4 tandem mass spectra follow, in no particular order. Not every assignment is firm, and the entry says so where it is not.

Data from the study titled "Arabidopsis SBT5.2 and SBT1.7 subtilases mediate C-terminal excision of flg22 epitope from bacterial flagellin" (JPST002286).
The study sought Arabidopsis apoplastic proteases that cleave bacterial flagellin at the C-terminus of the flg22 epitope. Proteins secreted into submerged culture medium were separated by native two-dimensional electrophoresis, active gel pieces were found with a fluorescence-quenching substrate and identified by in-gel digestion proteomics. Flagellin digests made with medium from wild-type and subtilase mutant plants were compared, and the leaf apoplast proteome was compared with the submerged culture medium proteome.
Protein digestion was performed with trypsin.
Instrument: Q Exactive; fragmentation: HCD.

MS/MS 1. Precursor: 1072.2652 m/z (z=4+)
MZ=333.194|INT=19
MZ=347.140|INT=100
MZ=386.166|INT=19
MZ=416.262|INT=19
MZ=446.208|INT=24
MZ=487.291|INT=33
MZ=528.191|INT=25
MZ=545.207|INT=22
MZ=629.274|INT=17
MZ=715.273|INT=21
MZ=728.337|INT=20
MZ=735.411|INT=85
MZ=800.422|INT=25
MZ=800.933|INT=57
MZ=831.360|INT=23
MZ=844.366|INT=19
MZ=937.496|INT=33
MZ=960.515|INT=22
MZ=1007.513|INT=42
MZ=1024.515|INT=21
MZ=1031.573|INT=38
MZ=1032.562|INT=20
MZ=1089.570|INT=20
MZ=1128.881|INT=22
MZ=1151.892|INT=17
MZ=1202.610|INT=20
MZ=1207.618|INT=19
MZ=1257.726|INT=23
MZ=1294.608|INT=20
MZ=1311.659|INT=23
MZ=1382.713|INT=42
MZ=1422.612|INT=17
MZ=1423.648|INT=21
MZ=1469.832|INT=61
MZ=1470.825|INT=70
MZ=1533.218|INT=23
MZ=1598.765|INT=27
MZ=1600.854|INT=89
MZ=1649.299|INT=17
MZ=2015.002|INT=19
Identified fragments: y2 +WK (333.19), y9 (1031.57), y11 +LL (1257.73), y13 +PD (1469.83), y13++ (735.41), y18++ (1007.51), y27++ (1533.22), y28++ +M (1598.77), y31+++ +ASV (1151.89), b3 +SC(cam)V (347.14), b4 +V (446.21), b8 (831.36), b7-NH3 (715.27), internal VDGN (386.17), internal PTC(cam)AD (545.21), y13 iso1 (1470.83)
Leading candidate: SC(cam)VVDGNVASVMC(cam)SYNQVN(deam)GKPTC(cam)ADPDLLSGVIRGEWK via the M+2 peak (toss-up, 50%); SC(cam)VVDGNVASVMC(cam)SYNQVNGKPTC(cam)ADPDLLSGVIRGEWK via the M+3 peak (long shot, 25%); SC(cam)VVDGNVASVMC(cam)SYN(deam)QVNGKPTC(cam)ADPDLLSGVIRGEWK via the M+2 peak (long shot, 10%); none of these (long shot, 15%)
The 1 Da shift has two readings: isotope or deamidation.

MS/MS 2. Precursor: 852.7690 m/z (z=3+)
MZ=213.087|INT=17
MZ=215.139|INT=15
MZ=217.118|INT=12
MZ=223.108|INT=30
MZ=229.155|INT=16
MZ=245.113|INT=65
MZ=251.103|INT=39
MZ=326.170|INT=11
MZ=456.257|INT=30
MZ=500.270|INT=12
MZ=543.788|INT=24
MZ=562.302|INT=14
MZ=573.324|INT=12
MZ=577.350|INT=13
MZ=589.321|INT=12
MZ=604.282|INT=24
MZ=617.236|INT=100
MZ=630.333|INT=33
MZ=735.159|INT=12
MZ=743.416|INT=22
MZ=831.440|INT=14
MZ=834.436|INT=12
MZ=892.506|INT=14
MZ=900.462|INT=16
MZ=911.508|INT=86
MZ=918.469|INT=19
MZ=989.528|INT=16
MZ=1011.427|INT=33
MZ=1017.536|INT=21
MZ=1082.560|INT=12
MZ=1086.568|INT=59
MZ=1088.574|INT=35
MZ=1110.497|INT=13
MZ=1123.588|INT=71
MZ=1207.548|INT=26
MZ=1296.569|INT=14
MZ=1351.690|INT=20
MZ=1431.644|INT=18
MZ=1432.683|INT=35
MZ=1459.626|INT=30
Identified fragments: y7 (630.33), y8 +L (743.42), y10 +PA (911.51), y10++ (456.26), y12 +PD (1123.59), y12++ (562.30), b7 (831.44), b8 +S (918.47), b9 +V (1017.54), b10 +A (1088.57), b8-H2O (900.46), b9-H2O++ (500.27)
Leading candidate: RLGFDLESVASQEPDPALGNGGLGR via the M+1 peak (very likely, 90%)
PTMs: none | Matched intensity: 35%

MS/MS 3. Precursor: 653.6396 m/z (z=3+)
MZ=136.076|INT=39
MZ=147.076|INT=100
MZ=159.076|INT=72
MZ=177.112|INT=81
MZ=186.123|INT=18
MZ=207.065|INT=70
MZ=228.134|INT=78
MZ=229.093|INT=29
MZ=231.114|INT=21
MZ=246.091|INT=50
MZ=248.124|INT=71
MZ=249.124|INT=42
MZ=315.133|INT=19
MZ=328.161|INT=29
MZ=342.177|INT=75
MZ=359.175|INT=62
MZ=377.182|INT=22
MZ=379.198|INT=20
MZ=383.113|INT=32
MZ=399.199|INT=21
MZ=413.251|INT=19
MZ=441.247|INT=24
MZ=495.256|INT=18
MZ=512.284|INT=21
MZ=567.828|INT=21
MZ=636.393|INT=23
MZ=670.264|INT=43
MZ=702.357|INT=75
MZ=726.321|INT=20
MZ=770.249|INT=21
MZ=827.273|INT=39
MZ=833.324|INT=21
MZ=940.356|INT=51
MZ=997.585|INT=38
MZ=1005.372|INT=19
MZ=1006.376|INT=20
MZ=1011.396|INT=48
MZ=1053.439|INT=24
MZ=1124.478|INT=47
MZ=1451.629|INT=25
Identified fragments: y2 +GA (147.08), y3 +T (248.12), b2 +IN (228.13), b3 +N (342.18), b4 +V (441.25), b5 +A (512.28), b14 (1451.63), b14++ (726.32), y4-H2O (377.18), b5-NH3 (495.26), a4 (413.25), internal NNV (328.16), internal NNVA (399.20)
Leading candidate: INNVALGC(cam)GHDNEGLFTGA (very likely, 90%)
PTMs: carbamidomethylation on C8 | Matched intensity: 33%

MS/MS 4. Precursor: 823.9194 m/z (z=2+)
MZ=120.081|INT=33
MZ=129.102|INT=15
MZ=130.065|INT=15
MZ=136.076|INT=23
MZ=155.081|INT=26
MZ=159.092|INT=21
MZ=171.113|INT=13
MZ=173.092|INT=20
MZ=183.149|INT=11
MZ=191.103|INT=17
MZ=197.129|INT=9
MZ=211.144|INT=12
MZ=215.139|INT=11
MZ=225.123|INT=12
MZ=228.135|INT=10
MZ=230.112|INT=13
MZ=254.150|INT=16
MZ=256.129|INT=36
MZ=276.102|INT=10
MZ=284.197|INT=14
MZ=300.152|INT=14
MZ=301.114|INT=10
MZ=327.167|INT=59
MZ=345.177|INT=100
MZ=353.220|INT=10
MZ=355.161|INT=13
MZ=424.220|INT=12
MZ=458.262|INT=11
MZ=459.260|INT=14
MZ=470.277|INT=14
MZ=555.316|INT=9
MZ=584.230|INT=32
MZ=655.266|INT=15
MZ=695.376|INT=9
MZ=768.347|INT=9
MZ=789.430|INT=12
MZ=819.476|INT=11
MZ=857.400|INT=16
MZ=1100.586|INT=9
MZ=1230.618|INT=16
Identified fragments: y2 +TA (191.10), y4 +PG (345.18), y5 +L (458.26), b3 +SPA (256.13), b6 +SVL (555.32), y2-H2O (173.09), y3-H2O (230.11), y4-H2O (327.17), b5-H2O (424.22), b8-H2O (695.38), a3 (228.14), internal PG (155.08), internal LP-CO (183.15), internal LP (211.14), imm. F (120.08)
Leading candidate: SPASVLSAFNSQLPGTA (very likely, 90%)
PTMs: none | Matched intensity: 52%